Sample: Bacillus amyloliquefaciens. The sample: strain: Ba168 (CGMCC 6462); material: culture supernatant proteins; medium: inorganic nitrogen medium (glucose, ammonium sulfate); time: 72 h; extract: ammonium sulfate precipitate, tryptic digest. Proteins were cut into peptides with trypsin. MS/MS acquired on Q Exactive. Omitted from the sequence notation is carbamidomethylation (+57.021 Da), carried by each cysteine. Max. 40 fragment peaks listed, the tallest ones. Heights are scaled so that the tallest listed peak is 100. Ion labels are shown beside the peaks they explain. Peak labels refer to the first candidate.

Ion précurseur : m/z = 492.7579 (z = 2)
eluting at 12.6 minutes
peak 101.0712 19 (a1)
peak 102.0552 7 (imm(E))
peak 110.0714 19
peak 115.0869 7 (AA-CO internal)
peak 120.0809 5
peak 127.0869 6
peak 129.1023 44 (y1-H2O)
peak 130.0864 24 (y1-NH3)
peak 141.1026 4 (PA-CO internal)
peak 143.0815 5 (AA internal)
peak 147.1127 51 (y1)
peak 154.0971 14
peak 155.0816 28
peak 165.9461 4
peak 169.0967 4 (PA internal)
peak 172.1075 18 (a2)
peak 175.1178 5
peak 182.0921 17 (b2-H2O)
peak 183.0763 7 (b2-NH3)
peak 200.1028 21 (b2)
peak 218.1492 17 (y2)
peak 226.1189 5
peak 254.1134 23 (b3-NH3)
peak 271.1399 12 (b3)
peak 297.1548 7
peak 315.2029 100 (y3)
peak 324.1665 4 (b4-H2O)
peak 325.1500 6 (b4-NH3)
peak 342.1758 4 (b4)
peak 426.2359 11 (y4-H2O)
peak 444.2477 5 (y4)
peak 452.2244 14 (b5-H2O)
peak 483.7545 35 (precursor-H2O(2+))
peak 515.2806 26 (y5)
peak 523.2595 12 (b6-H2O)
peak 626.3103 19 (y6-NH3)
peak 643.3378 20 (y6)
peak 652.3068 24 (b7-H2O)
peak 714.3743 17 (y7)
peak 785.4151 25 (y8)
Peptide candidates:
* QAAAQAEPAK	99%
Calculated mass: 983.5036 Da | Intensity explained: 87% | Bonds covered: 8 of 9 | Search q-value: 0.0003